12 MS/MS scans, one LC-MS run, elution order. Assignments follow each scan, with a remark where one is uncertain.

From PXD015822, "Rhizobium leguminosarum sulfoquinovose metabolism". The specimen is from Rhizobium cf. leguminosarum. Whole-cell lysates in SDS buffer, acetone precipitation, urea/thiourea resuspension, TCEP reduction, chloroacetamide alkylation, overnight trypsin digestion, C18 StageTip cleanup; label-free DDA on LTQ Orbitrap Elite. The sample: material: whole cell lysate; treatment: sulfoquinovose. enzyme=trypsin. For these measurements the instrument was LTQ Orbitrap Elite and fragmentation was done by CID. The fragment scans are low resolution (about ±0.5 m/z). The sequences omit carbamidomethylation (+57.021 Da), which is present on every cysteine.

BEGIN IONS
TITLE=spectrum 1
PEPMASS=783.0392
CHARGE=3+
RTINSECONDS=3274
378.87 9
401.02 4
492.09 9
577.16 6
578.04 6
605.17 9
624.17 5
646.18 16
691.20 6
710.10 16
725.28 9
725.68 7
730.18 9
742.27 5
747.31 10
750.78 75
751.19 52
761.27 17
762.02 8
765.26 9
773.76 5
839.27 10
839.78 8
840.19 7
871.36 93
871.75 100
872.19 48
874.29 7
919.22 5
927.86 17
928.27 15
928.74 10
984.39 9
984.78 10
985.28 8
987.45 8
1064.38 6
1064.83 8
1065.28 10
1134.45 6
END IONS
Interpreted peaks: y14 2+ (725.68) | y17 2+ (871.75) | y18 2+ (927.86) | y19 2+ (984.78) | y20 2+ (1064.38) | y20 3+ (710.10) | b3 (378.87) | b4 (492.09) | b5 (605.17) | a5 (577.16)
Peptide: FACLIPGHYEAGM[+15.9949]HGDVTVAGK selected as M+1
How sure: 60%
Precursor neutral mass: 2346.096 Da (M+1 peak)

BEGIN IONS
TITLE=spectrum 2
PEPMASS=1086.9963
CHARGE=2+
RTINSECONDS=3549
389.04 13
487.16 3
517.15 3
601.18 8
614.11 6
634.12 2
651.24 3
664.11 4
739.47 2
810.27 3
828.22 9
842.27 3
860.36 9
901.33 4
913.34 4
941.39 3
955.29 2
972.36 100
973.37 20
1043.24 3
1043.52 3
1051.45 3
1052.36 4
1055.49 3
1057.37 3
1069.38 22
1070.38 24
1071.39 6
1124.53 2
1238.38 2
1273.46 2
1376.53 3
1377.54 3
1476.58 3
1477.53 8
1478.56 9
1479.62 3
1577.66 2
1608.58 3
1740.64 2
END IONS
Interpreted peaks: y11 (1238.38) | y13 (1476.58)
Peptide: TTMVYVTHDQVEAMTMADK selected as M+2
How sure: 50%
Not ruled out: TTMVYVTHDQ[+0.9840]VEAMTMADK selected as M+1, 5%
Precursor neutral mass: 2171.978 Da (M+2 peak)

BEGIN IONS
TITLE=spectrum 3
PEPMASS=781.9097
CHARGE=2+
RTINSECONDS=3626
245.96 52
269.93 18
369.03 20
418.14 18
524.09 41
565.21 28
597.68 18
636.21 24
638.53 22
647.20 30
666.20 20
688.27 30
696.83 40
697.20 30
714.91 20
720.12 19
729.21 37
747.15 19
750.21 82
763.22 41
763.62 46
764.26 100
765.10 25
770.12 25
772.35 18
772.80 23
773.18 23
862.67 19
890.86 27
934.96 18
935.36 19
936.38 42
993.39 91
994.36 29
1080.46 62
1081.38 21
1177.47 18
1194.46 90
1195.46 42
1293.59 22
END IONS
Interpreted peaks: y4 (418.14) | y5 (565.21) | y6 (636.21) | y7 (750.21) | y9 (936.38) | y10 (993.39) | y11 (1080.46) | y12 (1194.46) | y12 2+ (597.68) | y13 (1293.59) | y13 2+ (647.20) | y14 2+ (696.83) | b4 (369.03) | y12-NH3 (1177.47) | p-H2O 2+ (772.80) | y10 isotope (994.36) | y11 isotope (1081.38) | y12 isotope (1195.46)
Peptide: AVVVNSGN[+0.9840]ANAFTGLK
How sure: 85%
Not ruled out: AVVVNSGNAN[+0.9840]AFTGLK, 5%
Elemental formula: C68H111N19O23
Precursor mass error: -3.3 ppm
Cleavages seen: 10 of 15
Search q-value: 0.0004
Precursor neutral mass: 1561.805 Da
Residues the ladder does not order: A1-V2, N8-A9, T13-K16

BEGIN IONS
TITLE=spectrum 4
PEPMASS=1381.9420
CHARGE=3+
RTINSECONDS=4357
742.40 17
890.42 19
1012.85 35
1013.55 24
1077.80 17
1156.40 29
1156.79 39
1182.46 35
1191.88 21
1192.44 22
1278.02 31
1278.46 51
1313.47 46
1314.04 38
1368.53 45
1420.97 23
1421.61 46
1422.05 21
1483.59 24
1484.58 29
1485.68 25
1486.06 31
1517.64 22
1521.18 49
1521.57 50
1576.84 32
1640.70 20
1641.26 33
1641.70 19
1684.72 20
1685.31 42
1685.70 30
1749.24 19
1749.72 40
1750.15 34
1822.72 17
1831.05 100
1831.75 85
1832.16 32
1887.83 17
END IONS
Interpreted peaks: y7 (890.42) | y9 (1182.46) | y11 (1368.53) | y12 (1483.59) | y12 2+ (742.40) | y18 2+ (1013.55) | y19 2+ (1077.80) | y21 2+ (1156.79) | y22 2+ (1192.44) | y24 2+ (1278.46) | y25 2+ (1314.04) | y28 2+ (1421.61) | y29 2+ (1486.06) | y30 2+ (1521.57) | y33 2+ (1685.31) | y34 2+ (1749.72) | y35 2+ (1831.05) | y36 2+ (1887.83) | b15 (1517.64) | b35 2+ (1749.24) | y32-H2O 2+ (1640.70) | y35-NH3 2+ or y35-H2O 2+ (1822.72)
Peptide: LGQAIYEAQQAESGAAGDASAEGGDN[+0.9840]VVDADYEEIKDDDR
How sure: 70%
Not ruled out: LGQAIYEAQQAESGAAGDASAEGGDNVVDADYEEIKDDDR selected as M+1, 15%
Precursor neutral mass: 4142.804 Da

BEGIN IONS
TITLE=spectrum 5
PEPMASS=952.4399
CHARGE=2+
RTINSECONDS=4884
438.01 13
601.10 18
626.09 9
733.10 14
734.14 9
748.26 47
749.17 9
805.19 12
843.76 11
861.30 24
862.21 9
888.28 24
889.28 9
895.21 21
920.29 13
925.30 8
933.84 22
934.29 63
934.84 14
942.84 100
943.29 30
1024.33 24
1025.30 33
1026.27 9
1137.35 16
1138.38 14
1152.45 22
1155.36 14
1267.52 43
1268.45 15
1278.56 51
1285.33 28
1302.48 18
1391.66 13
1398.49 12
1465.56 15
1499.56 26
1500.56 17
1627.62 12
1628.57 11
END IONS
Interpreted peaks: y3 (438.01) | y4 (601.10) | y5 (748.26) | y6 (861.30) | y8 (1152.45) | y9 (1267.52) | y10 (1398.49) | y11 (1499.56) | y12 (1627.62) | y13 2+ (888.28) | b9 (1155.36) | b10 (1302.48) | b11 (1465.56) | b6-H2O (733.10) | b8-NH3 (1025.30) | b9-H2O (1137.35) | y7 or b8-H2O (1024.33) | p-H2O 2+ (942.84) | y5 isotope (749.17) | b8-NH3 isotope (1026.27) | y9 isotope (1268.45) | y11 isotope (1500.56)
Peptide: QFQTMDQYIFYYQK selected as M+1
How sure: 99%
Elemental formula: C90H123N19O25S
Cleavages seen: 10 of 13
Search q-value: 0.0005
Precursor neutral mass: 1902.865 Da (M+1 peak)
Residues the ladder does not order: Q7-Y8, Y12-K14

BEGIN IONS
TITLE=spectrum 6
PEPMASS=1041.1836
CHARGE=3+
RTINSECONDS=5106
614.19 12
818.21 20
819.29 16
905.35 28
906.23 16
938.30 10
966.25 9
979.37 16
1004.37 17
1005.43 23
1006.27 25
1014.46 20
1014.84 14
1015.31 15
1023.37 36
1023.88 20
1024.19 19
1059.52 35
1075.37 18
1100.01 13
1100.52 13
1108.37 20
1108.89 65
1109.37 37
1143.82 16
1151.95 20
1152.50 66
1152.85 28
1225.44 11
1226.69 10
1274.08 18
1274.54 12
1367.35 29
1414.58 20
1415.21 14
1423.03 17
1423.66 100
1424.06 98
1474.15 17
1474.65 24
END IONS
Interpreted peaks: y7 (818.21) | y8 (905.35) | y9 (1004.37) | y10 (1075.37) | b9 (1006.27) | b17 2+ (938.30) | b19 2+ (1023.88) | b20 2+ (1059.52) | b21 2+ (1108.89) | b22 2+ (1152.50) | b24 2+ (1274.08) | b26 2+ (1367.35) | b27 2+ (1423.66) | b28 2+ (1474.65) | b18-H2O 2+ (979.37) | b19-H2O 2+ (1014.84) | b21-H2O 2+ (1100.01) | b27-H2O 2+ (1414.58) | y8 isotope (906.23)
Peptide: HQVATPAN[+0.9840]WNQGEDVIITAAVSNEDAITR
How sure: 35%
Not ruled out: HQVATPANWNQGEDVIITAAVSNEDAITR selected as M+1, 25%; HQVATPANWN[+0.9840]QGEDVIITAAVSNEDAITR, 15%; HQ[+0.9840]VATPANWNQGEDVIITAAVSNEDAITR, 10%
Precursor neutral mass: 3120.529 Da

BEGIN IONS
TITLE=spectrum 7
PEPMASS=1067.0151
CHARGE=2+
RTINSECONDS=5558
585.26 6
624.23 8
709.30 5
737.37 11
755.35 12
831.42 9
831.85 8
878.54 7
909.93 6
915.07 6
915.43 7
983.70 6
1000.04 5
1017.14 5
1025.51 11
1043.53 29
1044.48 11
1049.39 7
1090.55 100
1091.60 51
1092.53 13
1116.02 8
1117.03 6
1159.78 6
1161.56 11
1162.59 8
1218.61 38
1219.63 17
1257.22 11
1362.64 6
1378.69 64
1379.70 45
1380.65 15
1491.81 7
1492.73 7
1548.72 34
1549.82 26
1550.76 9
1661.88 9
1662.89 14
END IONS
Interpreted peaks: y7 (878.54) | y9 (1090.55) | y10 (1161.56) | y11 (1218.61) | y12 (1378.69) | y13 (1491.81) | y14 (1548.72) | y15 (1661.88) | y15 2+ (831.42) | y17 2+ (909.93) | b6 (585.26) | b8 (755.35) | b9 (915.43) | b11 (1043.53) | b7-H2O (624.23) | b8-H2O (737.37) | b11-H2O (1025.51) | b11 isotope (1044.48) | y9 isotope (1091.60) | y10 isotope (1162.59) | y11 isotope (1219.63) | y12 isotope (1379.70) | y13 isotope (1492.73) | y14 isotope (1549.82)
Peptide: EAN[+0.9840]GVLGICGAPDDAYQILR
How sure: 70%
Precursor neutral mass: 2132.016 Da

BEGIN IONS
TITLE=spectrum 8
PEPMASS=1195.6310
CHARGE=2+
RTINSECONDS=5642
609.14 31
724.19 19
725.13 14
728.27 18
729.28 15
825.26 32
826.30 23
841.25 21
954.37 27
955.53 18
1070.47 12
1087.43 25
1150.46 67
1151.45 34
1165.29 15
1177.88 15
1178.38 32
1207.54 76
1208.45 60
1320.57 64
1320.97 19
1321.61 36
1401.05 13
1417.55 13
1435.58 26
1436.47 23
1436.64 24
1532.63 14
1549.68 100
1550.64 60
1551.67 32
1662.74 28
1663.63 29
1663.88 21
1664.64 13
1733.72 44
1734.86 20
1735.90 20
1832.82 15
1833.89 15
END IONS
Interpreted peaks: y5 (609.14) | y6 (724.19) | y7 (825.26) | y8 (954.37) | y10 (1150.46) | y11 (1207.54) | y12 (1320.57) | y13 (1435.58) | y14 (1549.68) | y15 (1662.74) | y16 (1733.72) | y17 (1832.82) | y20 2+ (1087.43) | b7 (728.27) | b8 (841.25) | b10 (1070.47) | b14 (1436.64) | y13-H2O (1417.55) | y14-NH3 (1532.63) | y8 isotope (955.53) | y10 isotope (1151.45) | y11 isotope (1208.45) | y13 isotope (1436.47) | y14 isotope (1550.64) | y15 isotope (1663.63) | y16 isotope (1734.86) | y17 isotope (1833.89)
Peptide: TDIEVVAINDLGPVETN[+0.9840]AHLLR
How sure: 95%
Elemental formula: C104H172N28O36
Precursor mass error: -0.6 ppm
Cleavages seen: 13 of 21
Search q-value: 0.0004
Precursor neutral mass: 2389.247 Da
Residues the ladder does not order: T1-D2, I3-V5, P13-V14, A18-R22

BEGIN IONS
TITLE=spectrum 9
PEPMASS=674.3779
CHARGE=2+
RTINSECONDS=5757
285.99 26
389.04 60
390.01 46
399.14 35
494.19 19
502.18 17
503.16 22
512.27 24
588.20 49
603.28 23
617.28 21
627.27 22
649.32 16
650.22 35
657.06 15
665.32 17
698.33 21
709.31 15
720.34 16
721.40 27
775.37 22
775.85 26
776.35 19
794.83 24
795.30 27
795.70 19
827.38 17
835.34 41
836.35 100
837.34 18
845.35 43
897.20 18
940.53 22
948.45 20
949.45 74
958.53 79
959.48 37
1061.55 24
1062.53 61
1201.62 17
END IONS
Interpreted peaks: y4 (503.16) | y5 (650.22) | y6 (721.40) | y7 (836.35) | y8 (949.45) | y9 (1062.53) | y10 2+ (588.20) | b3 (285.99) | b4 (399.14) | b5 (512.27) | b6 (627.27) | b7 (698.33) | b8 (845.35) | b9 (958.53) | b11 (1201.62) | b5-H2O (494.19) | b8-H2O (827.38) | b9-H2O (940.53) | p-H2O 2+ (665.32) | y7 isotope (837.34) | b9 isotope (959.48)
Peptide: TAILLDAFLNQ[+0.9840]K
How sure: 55%
Not ruled out: TAILLDAFLN[+0.9840]QK, 45%
Precursor neutral mass: 1346.741 Da

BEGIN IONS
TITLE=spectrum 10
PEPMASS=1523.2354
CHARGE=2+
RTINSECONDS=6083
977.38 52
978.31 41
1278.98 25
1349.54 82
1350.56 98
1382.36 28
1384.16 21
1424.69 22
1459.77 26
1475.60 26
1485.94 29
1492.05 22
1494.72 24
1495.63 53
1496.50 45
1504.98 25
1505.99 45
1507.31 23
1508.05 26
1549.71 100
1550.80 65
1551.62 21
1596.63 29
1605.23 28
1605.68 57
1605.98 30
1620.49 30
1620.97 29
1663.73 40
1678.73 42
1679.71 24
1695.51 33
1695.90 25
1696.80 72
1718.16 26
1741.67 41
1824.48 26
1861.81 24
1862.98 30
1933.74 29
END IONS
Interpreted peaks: y9 (977.38) | y13 (1349.54) | y15 (1549.71) | y24 2+ (1278.98) | b12 (1382.36) | b13 (1495.63) | b14 (1596.63) | y9 isotope (978.31) | b13 isotope (1496.50) | y15 isotope (1550.80)
Peptide: FILNEGYGCQAEITVGDTVPTITSMAEK selected as M+1
How sure: 65%
Not ruled out: FILNEGYGCEAEITVGDTVPTITSMAEK, 20%
Precursor neutral mass: 3044.456 Da (M+1 peak)

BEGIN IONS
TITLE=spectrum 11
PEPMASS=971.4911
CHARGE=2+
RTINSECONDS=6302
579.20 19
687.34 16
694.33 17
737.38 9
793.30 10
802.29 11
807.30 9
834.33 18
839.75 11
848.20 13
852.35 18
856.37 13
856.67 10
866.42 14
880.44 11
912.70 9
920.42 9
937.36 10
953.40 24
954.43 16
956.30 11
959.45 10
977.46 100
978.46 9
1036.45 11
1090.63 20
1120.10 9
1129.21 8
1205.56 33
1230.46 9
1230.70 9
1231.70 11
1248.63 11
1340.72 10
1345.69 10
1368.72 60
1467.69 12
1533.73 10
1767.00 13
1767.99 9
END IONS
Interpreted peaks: y5 (579.20) | y6 (694.33) | y7 (793.30) | y8 (880.44) | y9 (977.46) | y10 (1090.63) | y11 (1205.56) | y12 (1368.72) | y13 (1467.69) | y15 2+ (856.37) | b6 (737.38) | b7 (852.35) | b11 (1248.63) | b14 (1533.73) | y9-H2O (959.45) | b7-H2O (834.33) | b12-H2O (1345.69) | y9 isotope (978.46)
Peptide: VMMLVYDLPSVN[+0.9840]GIYAR
How sure: 98%
Elemental formula: C88H140N20O25S2
Precursor mass error: -3.3 ppm
Cleavages seen: 11 of 16
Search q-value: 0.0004
Precursor neutral mass: 1940.968 Da
Residues the ladder does not order: V1-M2, M3-L4, G13-I14, Y15-R17

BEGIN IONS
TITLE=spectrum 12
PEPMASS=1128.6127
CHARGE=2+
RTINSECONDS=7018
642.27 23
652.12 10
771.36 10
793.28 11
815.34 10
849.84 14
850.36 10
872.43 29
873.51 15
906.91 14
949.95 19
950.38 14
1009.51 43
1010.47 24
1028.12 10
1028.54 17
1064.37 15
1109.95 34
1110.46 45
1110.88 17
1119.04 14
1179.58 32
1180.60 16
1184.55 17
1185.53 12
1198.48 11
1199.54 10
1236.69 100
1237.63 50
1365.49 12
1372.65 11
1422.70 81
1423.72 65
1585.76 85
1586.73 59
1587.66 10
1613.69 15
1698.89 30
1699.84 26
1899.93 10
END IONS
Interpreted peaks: y7 (771.36) | y8 (872.43) | y9 (1009.51) | y11 (1179.58) | y12 (1236.69) | y13 (1422.70) | y14 (1585.76) | y14 2+ (793.28) | y15 (1698.89) | y15 2+ (849.84) | y16 2+ (906.91) | y17 2+ (949.95) | y19 2+ (1028.54) | b15 (1613.69) | b8-H2O (815.34) | y6 or a7 (642.27) | p-H2O 2+ (1119.04) | y8 isotope (873.51) | y9 isotope (1010.47) | y11 isotope (1180.60) | y12 isotope (1237.63) | y13 isotope (1423.72) | y14 isotope (1586.73) | y15 isotope (1699.84)
Peptide: EAGVSIIYWGGLHTEAGLIIR selected as M+1
How sure: 99%
Elemental formula: C104H163N27O29
Cleavages seen: 12 of 20
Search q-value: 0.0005
Precursor neutral mass: 2255.211 Da (M+1 peak)
Residues the ladder does not order: E1-A2, G3-V4, G11-L12, A16-R21